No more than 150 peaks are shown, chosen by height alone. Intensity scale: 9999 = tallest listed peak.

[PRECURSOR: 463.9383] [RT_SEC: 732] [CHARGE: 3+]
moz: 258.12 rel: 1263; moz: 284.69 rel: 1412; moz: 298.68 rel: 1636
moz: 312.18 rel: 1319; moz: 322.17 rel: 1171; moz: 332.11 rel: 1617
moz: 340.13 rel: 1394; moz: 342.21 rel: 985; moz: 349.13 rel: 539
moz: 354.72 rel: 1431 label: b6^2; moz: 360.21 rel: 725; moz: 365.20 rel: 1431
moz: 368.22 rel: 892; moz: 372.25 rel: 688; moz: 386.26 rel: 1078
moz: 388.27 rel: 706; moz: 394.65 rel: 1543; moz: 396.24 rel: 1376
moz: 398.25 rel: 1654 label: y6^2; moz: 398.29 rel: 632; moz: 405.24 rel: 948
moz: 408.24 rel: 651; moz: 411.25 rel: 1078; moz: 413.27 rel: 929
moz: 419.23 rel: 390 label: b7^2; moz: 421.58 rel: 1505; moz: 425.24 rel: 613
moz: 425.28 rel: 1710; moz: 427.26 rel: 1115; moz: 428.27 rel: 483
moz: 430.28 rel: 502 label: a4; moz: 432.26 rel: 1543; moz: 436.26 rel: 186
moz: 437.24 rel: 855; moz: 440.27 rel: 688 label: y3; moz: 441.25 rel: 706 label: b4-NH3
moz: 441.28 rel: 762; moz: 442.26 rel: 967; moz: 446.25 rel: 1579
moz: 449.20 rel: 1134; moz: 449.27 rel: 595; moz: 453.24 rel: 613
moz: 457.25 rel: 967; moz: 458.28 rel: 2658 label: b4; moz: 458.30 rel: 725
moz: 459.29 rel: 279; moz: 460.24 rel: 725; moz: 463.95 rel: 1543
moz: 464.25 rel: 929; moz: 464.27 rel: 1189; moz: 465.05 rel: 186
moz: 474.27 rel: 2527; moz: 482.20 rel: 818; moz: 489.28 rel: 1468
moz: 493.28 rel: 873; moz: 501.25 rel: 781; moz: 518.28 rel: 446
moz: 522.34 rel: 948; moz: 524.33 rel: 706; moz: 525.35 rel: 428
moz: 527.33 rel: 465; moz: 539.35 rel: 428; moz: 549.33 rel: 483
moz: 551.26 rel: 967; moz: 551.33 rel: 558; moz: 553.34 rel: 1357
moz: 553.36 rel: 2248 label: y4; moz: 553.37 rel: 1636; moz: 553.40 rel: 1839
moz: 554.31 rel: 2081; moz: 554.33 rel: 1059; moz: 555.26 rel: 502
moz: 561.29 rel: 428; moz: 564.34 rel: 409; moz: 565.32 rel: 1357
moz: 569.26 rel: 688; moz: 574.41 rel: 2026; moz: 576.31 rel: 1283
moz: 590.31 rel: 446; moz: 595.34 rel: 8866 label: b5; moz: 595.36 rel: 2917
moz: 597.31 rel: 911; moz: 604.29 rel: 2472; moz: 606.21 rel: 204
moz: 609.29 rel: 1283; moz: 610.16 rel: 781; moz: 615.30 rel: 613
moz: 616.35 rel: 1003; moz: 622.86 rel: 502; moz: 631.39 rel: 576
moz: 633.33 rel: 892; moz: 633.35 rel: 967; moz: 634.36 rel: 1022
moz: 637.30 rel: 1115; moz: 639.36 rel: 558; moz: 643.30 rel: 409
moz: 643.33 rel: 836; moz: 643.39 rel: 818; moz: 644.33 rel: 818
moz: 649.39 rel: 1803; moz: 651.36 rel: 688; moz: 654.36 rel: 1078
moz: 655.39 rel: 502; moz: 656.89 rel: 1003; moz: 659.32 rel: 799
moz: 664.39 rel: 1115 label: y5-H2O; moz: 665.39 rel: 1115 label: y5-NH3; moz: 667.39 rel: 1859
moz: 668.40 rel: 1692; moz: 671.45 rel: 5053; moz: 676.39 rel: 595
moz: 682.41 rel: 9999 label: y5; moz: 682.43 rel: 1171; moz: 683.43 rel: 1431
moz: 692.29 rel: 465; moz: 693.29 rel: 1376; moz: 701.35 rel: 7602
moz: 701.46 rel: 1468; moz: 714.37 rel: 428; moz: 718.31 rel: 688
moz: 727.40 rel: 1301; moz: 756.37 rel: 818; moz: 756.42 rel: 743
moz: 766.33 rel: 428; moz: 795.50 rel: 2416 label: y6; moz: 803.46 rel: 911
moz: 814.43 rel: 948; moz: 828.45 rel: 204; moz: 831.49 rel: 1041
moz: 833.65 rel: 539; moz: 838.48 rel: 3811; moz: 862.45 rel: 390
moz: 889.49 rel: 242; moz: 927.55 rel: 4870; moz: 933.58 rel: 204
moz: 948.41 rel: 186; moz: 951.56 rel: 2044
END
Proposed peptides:
- RLTSHLELHRK: probable
Calculated mass: 1388.8001 Da
Share of listed intensity explained: 20%
Bond coverage: 5 of 10
From protein: Small ribosomal subunit protein uS15c (rps15, P56805)
Position in protein: 33-43
Order not fixed by the main ion series: R1-S4, H9-K11

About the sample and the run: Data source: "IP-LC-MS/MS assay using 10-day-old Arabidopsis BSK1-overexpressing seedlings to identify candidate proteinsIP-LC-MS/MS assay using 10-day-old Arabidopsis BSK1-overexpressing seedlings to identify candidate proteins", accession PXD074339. This sample is of Arabidopsis thaliana origin. Sample details: material: seedlings; time: 10 days; extract: anti-GFP immunoprecipitation. Digestion enzyme: trypsin. Spectra were recorded on timsTOF Pro using CID fragmentation.